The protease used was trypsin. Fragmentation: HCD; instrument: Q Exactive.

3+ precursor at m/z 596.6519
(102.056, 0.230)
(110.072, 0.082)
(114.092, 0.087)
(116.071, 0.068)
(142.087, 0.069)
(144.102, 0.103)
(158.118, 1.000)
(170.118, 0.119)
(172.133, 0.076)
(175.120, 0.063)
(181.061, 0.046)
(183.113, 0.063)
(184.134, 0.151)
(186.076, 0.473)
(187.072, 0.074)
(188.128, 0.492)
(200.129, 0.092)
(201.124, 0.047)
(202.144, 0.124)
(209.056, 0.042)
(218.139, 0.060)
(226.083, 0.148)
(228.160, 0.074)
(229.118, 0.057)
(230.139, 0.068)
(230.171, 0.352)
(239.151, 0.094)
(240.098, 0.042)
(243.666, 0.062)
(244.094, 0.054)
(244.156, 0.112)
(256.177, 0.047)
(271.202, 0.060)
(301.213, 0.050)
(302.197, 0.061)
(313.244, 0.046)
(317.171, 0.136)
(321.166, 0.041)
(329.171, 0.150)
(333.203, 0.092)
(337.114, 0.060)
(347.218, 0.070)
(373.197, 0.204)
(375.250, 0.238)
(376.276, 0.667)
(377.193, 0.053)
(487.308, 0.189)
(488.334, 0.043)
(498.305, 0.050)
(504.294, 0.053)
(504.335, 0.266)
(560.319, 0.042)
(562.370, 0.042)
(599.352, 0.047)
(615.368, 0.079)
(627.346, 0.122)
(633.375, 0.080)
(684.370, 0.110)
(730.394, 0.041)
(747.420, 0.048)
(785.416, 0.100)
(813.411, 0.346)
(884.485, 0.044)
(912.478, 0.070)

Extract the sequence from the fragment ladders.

Precursor at m/z 596.6519 and 3+, hence neutral mass 1786.934 Da.

In the y series, reading runs from the C-terminus and begins at water plus a proton (19.018):
y1 376.276: +357.258 = K(+229.16)
y2 504.335: +128.059 = Q
y3 633.375: +129.040 = E
y4 747.420: +114.045 = N
From the last y ion up to MH+: 1040.52 = a stretch of undetermined residues

b series, N-terminal end first, starting from the mass of a proton (1.007):
b2 256.177: +255.170 = a gap that may be R + V (this step gives no order)
b4 498.305: +242.128 = a gap that may be E + L/I (this step gives no order)
b5 627.346: +129.041 = E
b6 684.370: +57.024 = G
b7 813.411: +129.041 = E
b8 912.478: +99.067 = V

The complement of y 747.420 lies 129.05 from b 912.478: E

The steps fix [255.170][242.128]EGEVENEQK(+229.16), where a mass stands for residues that they leave open.

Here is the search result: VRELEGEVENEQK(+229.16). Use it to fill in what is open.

255.170 Da is VR, whose residues add up to 255.170.
242.128 Da is EL, whose residues add up to 242.127.
Its calculated mass is 1786.926 Da, and the precursor gives 1786.934.

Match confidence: 99%
Peak annotations: 102.056 immonium E; 230.171 whole tag; 239.151 b2-NH3; 244.156 y2-NH3++; 256.177 b2; 376.276 y1; 487.308 y2-NH3; 498.305 b4; 504.335 y2; 599.352 a5; 615.368 y3-H2O; 627.346 b5; 633.375 y3; 684.370 b6; 730.394 y4-NH3; 747.420 y4; 785.416 a7; 813.411 b7; 884.485 a8; 912.478 b8